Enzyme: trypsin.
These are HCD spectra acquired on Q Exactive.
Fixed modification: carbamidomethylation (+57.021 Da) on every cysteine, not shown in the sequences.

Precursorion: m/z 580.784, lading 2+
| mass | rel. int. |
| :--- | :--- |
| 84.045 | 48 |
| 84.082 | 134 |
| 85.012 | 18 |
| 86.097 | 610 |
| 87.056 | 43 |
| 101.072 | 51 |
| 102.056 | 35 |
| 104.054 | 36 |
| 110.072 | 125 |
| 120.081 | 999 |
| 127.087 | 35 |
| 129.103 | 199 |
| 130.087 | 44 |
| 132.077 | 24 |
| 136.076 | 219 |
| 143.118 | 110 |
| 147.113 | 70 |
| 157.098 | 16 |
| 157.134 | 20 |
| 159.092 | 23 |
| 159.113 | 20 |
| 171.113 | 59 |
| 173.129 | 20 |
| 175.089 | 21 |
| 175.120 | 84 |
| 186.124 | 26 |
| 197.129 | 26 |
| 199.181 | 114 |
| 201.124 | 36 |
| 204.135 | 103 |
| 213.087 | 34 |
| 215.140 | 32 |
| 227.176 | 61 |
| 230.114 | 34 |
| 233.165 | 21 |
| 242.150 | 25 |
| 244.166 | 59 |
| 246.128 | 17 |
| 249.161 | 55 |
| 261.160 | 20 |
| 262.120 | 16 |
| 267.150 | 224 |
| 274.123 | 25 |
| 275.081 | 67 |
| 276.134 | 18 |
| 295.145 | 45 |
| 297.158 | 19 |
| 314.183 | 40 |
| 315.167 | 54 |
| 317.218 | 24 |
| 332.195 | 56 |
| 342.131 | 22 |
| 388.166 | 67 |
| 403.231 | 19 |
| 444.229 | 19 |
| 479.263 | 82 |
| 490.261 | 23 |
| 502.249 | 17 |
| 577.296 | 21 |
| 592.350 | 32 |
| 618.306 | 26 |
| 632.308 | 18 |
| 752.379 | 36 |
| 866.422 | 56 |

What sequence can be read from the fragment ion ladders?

The uncharged mass of the precursor at m/z 580.784 (2+) is 1159.553 Da.

The y series is read from the C-terminus and starts from water plus a proton (19.018):
y1 147.113: +128.095 = K
y2 204.135: +57.022 = G
y3 332.195: +128.060 = Q
y4 479.263: +147.068 = F
y5 592.350: +113.087 = L/I
y6 752.379: +160.029 = C(+57.02)
y7 866.422: +114.043 = N
MH+ - last y ion: 294.14 = tentatively F + F

Reading, N- to C-terminus: {294.14}NCLFQGK (unresolved stretches are given as masses). Each L may be isoleucine.

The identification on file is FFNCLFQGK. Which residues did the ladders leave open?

294.14 = FF (calculated 294.137)
Total: 1159.548 Da calculated, 1159.553 Da from the precursor.

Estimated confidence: 99%
Marked peaks:
m/z 84.045: imm. Q-NH3
m/z 84.082: imm. K-NH3
m/z 86.097: imm. L/I
m/z 87.056: imm. N
m/z 101.072: imm. Q
m/z 120.081: imm. F
m/z 129.103: y1-H2O+
m/z 130.087: y1-NH3+
m/z 147.113: y1+
m/z 186.124: y2-H2O+
m/z 204.135: y2+
m/z 233.165: int(LF-CO)
m/z 246.128: int(CL-CO)
m/z 261.160: int(LF)
m/z 262.120: int(FN)
m/z 267.150: a2+
m/z 274.123: int(CL)
m/z 275.081: int(NC)
m/z 276.134: int(FQ)
m/z 295.145: b2+
m/z 314.183: y3-H2O+
m/z 315.167: y3-NH3+
m/z 332.195: y3+
m/z 388.166: int(NCL)
m/z 479.263: y4+
m/z 592.350: y5+
m/z 752.379: y6+
m/z 866.422: y7+